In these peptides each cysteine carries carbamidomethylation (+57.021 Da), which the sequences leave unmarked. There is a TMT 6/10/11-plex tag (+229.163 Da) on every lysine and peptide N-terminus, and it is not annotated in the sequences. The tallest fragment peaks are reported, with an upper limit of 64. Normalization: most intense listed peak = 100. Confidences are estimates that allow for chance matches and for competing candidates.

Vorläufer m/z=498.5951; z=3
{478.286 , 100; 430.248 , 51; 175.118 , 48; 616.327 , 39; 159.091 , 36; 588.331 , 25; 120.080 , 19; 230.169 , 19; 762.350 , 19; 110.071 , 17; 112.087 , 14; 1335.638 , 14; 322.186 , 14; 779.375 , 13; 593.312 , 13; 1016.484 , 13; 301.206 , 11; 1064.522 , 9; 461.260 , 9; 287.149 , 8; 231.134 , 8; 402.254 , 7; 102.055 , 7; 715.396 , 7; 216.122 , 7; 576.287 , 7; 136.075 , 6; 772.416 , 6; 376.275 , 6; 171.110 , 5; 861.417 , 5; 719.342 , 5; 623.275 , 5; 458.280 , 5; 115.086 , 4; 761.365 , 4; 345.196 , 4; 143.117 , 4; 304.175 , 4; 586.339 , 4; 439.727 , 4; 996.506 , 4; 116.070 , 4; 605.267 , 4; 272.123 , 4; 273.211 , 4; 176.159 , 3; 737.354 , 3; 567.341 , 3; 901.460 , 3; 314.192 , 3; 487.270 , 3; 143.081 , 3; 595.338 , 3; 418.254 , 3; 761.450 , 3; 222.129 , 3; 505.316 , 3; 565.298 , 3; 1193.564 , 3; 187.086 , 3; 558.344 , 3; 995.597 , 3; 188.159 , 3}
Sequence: AEWVGEDFRR - 99%
Molecular formula: C64[13C]4H101N18[15N]O19
Calculated monoisotopic mass: 1492.7626 Da
Precursor error: +0.6 ppm
Matched intensity: 75%
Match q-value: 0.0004
Precursor neutral mass: 1492.763 Da
Residues whose order the peaks leave open: F8-R9
What each peak is: 175.118 y1 +R; 478.286 y3 +FR; 593.312 y4 +D; 779.375 y6 +GE; 439.727 y7^2+ +V; 1064.522 y8 +W; 1193.564 y9 +E; 301.206 b1 +A; 430.248 b2 +E; 616.327 b3 +W; 715.396 b4 +V; 772.416 b5 +G; 901.460 b6 +E; 1016.484 b7 +D; 314.192 y2-NH3; 461.260 y3-NH3; 231.134 y3-NH3^2+; 576.287 y4-NH3; 761.365 y6-H2O; 762.350 y6-NH3; 861.417 y7-NH3; 273.211 a1; 402.254 a2; 588.331 a3; 304.175 internal-FR; 102.055 imm(E); 112.087 imm(R-NH3); 120.080 imm(F); 159.091 imm(W); 230.169 whole tag

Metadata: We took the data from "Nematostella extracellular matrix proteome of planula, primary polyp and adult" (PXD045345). The biological material was derived from Nematostella vectensis. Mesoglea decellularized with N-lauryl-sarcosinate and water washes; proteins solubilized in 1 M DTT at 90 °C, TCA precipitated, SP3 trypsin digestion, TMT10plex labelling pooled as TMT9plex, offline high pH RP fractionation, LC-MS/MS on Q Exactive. Recorded for this sample: material: decellularized mesoglea (extracellular matrix). The proteins were cleaved with trypsin. Note that the instrument was Q Exactive.